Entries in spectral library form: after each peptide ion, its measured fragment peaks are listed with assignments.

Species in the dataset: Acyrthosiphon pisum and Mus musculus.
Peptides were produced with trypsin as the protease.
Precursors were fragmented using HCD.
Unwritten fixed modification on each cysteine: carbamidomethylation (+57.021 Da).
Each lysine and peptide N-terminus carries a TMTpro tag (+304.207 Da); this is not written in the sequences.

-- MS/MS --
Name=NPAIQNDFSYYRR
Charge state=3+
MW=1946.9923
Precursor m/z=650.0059
110.0713  36
112.0870  7 <imm. R-17>
116.0706  10
120.0808  26 <imm. F>
136.0757  32 <imm. Y>
141.0658  7
143.0815  10
161.0921  24
169.0972  8
171.0764  6
175.1190  57 <y(1)>
178.0534  12
184.0733  14
189.0870  13
199.0713  8
203.0485  13
210.0254  12
229.1548  9
230.1702  11
240.0980  8
248.0701  9
249.1235  6
262.0857  16
288.2031  7
290.0807  23
305.2145  12 <whole tag>
331.1072  11
377.1129  5
388.2882  13
401.2873  30
419.2576  47 <b(1)>
437.1490  6
446.2275  28 <y(6)^2>
451.3200  16
516.3136  9 <b(2)>
559.3525  6 <a(3)>
573.3359  41
585.7986  10
587.3474  32 <b(3)>
606.3774  7
632.3215  18
641.3433  7
674.3834  72
700.4319  13 <b(4)>
727.3522  9 <y(5)-17>
735.3440  5
756.8656  6 <y(12)-17^2>
765.3781  19 <y(12)^2>
803.4415  5
821.4515  100
874.4205  9 <y(6)-17>
887.9326  12
891.4475  12 <y(6)>
893.9351  7
896.4446  37
896.9440  48
932.4838  16
950.4944  64
989.4470  6 <y(7)-17>
1103.4919  10 <y(8)-17>
1110.5251  33
1197.5629  6
1231.5503  12 <y(9)-17>
1512.7271  8 <y(12)-17>
Match probability: 99%

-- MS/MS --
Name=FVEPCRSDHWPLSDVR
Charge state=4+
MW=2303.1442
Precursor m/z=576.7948
110.0714  35 <imm. H>
116.0165  8
120.0809  35 <imm. F>
136.0758  14
158.0924  4 <y(1)-17>
159.0918  100 <imm. W>
170.0602  4
175.1191  19 <y(1)>
175.1443  4
178.0534  5
183.1494  12 <int. PL-28>
187.1078  4
199.1806  6
210.0256  4
211.1445  4 <int. PL>
230.1705  5
233.1651  10
257.1613  4 <y(2)-17>
266.6563  4
274.1877  62 <y(2)>
305.2148  7 <whole tag>
343.6956  5 <y(6)^2>
355.0704  11
392.2470  6
409.2733  4
413.2035  7 <int. PLSD>
418.2420  4
447.2565  6
451.3204  14
452.2835  13 <b(1)>
461.2685  12
476.2468  12 <y(4)>
551.3519  9 <b(2)>
552.2776  15
564.4050  4
589.3311  15 <y(5)>
595.3194  4
604.2726  4
616.2508  6 <int. PCRSD>
623.3149  17
642.8837  5
645.2812  4
646.2858  5
648.3258  67 <b(8)^2>
650.3043  3
680.3934  11 <b(3)>
686.3836  60 <y(6)>
694.3510  7
702.8546  9
707.8474  4 <b(9)-18^2>
708.3466  4 <b(9)-18^2+i>
716.8522  44 <b(9)^2>
722.3474  5
725.3160  3
753.3096  4 <int. PCRSDH>
795.8951  5
809.3791  13
847.2946  4
891.3502  6
892.3521  16
1139.5188  7
1140.5192  11
1276.5789  5
1277.5803  8
Match probability: 99%

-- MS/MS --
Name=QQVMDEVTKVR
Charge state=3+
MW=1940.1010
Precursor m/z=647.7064
110.0713  52
112.0869  6 <imm. R-17>
120.0688  6
120.0808  33
136.0757  21
158.0924  6 <y(1)-17>
159.0917  12
173.1285  9
175.1190  47 <y(1)>
178.0533  9
201.1235  6
210.0254  9
227.1392  15
230.1703  29
252.1460  11
254.1500  7
272.1607  7
305.2147  26 <whole tag>
371.2197  8
388.2881  23
399.2141  11
433.2732  17 <b(1)>
451.3203  27
453.8071  6 <y(5)^2>
470.2507  7
508.3417  18
518.3281  27 <y(6)^2>
534.2848  7
561.3315  18 <b(2)>
562.3523  12
637.3846  14
660.3999  15 <b(3)>
675.4368  10
704.3049  7
750.4680  17
754.9270  7 <y(10)^2>
789.4789  15
791.4440  6 <b(4)>
806.5040  10
807.5422  6 <y(4)>
856.4778  8
880.5321  10
881.5205  12
884.4839  8
884.9854  16
890.4897  19
891.9954  29
892.8854  8
893.3915  14
893.4994  100
906.4680  19 <b(5)>
907.9973  8
1035.5123  10 <b(6)>
1035.6475  13 <y(6)>
1150.6759  14 <y(7)>
1281.7169  26 <y(8)>
1380.7859  15 <y(9)>
1508.8430  12 <y(10)>
1613.8522  10
1618.8369  10
1624.8578  15
1630.8779  51
1632.8729  36
1659.8767  10
Match probability: 99%